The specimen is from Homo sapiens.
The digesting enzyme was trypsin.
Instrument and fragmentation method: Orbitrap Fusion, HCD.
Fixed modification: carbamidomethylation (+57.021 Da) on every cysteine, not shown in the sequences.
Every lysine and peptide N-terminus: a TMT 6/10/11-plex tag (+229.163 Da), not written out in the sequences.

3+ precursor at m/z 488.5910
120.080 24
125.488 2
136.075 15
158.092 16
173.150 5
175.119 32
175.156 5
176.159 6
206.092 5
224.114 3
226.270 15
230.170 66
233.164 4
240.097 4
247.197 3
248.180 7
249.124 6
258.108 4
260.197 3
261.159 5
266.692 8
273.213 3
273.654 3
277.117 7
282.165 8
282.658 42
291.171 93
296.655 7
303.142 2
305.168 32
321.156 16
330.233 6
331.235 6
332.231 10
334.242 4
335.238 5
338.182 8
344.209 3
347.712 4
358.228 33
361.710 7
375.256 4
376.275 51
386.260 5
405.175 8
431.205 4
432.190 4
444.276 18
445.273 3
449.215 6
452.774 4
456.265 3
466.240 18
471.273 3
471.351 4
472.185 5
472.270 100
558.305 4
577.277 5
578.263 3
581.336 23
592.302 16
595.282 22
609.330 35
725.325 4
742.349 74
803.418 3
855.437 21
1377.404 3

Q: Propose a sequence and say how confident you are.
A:
#1 QNHLFEQYR (prob. 99%)

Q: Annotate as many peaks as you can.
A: 175.119 = y1; 338.182 = y2; 466.240 = y3; 595.282 = y4; 742.349 = y5; 855.437 = y6; 358.228 = b1; 472.270 = b2; 609.330 = b3; 305.168 = b3(2+); 361.710 = b4(2+); 158.092 = y1-NH3; 321.156 = y2-NH3; 449.215 = y3-NH3; 577.277 = y4-H2O; 725.325 = y5-NH3; 592.302 = b3-NH3; 296.655 = b3-NH3(2+); 330.233 = a1; 444.276 = a2; 581.336 = a3; 233.164 = internal LF-CO; 240.097 = internal EQ-H2O; 249.124 = internal FE-CO; 258.108 = internal EQ; 261.159 = internal LF; 277.117 = internal FE; 405.175 = internal FEQ; 120.080 = immonium F; 136.075 = immonium Y; 230.170 = intact tag